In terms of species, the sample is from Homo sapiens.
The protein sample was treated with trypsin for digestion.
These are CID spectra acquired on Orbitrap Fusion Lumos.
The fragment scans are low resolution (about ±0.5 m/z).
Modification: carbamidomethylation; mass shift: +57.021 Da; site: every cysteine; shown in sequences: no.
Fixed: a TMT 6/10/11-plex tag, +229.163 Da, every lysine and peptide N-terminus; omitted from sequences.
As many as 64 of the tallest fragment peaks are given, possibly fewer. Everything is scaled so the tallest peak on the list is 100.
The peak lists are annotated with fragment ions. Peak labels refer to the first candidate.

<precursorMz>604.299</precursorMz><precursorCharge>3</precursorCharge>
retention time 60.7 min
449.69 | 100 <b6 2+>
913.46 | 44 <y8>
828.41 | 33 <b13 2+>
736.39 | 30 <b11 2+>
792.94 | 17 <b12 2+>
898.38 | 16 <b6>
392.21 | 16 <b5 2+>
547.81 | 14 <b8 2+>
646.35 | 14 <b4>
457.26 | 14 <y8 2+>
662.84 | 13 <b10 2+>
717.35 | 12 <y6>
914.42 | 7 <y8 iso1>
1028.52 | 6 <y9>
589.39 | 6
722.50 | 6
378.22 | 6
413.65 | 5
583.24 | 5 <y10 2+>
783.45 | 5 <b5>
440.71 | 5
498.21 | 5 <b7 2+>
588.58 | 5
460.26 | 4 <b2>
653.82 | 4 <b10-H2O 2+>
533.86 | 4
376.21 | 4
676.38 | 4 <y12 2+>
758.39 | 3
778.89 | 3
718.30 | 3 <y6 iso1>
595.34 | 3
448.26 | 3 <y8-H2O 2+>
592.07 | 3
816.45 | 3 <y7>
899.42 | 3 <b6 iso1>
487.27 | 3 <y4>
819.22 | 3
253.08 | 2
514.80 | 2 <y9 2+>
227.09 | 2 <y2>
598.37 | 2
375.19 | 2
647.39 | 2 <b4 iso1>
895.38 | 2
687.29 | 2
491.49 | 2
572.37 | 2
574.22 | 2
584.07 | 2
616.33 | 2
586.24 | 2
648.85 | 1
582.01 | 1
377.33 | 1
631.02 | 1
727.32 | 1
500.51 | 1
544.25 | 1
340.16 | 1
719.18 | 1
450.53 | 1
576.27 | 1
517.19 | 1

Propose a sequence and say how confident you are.
TEGEHDPVTEFIAH (confident)

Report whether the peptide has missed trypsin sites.
The peptide contains none.